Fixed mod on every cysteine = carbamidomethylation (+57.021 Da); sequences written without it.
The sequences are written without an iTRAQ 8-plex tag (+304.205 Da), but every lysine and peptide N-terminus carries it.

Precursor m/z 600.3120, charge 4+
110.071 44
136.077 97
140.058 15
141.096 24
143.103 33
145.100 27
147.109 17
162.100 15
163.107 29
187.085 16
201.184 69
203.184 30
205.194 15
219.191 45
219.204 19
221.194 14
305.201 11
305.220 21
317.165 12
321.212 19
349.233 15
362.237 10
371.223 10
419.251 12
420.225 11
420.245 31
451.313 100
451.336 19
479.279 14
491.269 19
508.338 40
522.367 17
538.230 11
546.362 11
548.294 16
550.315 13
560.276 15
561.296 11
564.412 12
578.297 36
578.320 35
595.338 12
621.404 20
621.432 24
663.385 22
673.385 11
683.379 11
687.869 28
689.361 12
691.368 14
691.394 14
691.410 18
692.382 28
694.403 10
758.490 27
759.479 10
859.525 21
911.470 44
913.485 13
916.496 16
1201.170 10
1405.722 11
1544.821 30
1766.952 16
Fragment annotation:
451.31 → y1
136.08 → imm(Y)
110.07 → imm(H)
911.47 → b6
578.32 → b3
420.25 → b1
1544.82 → y12
687.87 → y10(2+)
758.49 → y4
621.43 → y3
859.53 → y5
491.27 → b2
560.28 → b3-H2O
691.39 → b4
550.32 → a3
564.41 → y2
673.39 → b4-H2O
371.22 → y4-NH3(2+)
Best match: DASLYGLGENSQTHGIK - 0.99
Modified residues: only the fixed ones; Molecular formula: C90[13C]14H168N28[15N]2O34; Monoisotopic mass: 2397.2750 Da; Share of listed intensity explained: 40%; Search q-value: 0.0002; Order not fixed by the main ion series: G8-Q12

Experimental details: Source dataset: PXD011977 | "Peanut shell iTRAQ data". Organism of origin: Arachis hypogaea. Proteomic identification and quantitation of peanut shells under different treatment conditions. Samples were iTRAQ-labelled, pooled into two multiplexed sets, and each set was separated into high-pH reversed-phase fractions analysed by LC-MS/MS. Recorded for this sample: run type: fraction series; material: shell; extract: high-pH reversed-phase peptide fraction; itraq channels: mixed treatment conditions. Cleavage enzyme: trypsin. Spectra were acquired on TripleTOF 5600.